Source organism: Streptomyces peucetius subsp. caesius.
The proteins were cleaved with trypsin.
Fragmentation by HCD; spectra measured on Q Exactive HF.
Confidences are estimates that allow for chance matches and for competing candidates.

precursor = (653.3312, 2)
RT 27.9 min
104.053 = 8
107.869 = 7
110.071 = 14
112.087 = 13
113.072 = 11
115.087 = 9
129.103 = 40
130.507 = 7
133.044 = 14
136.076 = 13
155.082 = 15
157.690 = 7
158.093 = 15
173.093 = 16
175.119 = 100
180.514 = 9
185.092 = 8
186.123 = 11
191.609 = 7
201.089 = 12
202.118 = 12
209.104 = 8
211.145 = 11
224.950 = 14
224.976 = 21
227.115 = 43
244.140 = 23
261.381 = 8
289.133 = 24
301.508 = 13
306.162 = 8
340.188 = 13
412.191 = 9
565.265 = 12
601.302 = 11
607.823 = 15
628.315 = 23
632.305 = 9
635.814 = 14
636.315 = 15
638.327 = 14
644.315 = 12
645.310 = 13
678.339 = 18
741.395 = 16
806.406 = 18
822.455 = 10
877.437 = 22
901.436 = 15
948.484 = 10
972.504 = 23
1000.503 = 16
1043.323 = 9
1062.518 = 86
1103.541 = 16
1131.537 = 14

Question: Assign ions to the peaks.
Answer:
m/z 175.119: y1
m/z 306.162: y2
m/z 565.265: y4
m/z 678.339: y5
m/z 806.406: y6
m/z 877.437: y7
m/z 948.484: y8
m/z 1062.518: y10
m/z 244.140: b2
m/z 628.315: b7
m/z 741.395: b8
m/z 901.436: b9
m/z 1000.503: b10
m/z 1131.537: b11
m/z 158.093: y1-NH3
m/z 289.133: y2-NH3
m/z 601.302: y11-NH3 2+
m/z 227.115: b2-NH3
m/z 412.191: b5-NH3
m/z 972.504: a10
m/z 1103.541: a11
m/z 644.315: prec-H2O 2+
m/z 104.053: imm. M
m/z 112.087: imm. R-NH3
m/z 133.044: imm. C(cam)

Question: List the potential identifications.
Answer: SRGGAAQLC[Carbamidomethyl]VMR
Match confidence: 0.99

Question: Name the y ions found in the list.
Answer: y1, y2, y4, y5, y6, y7, y8 and y10.

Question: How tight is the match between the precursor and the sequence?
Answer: We calculate m/z 653.3294, so the error is +2.8 ppm.

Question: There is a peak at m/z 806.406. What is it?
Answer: For m/z 806.406, the assignment is y6: the last 6 residues (QLCVMR), charge 1+.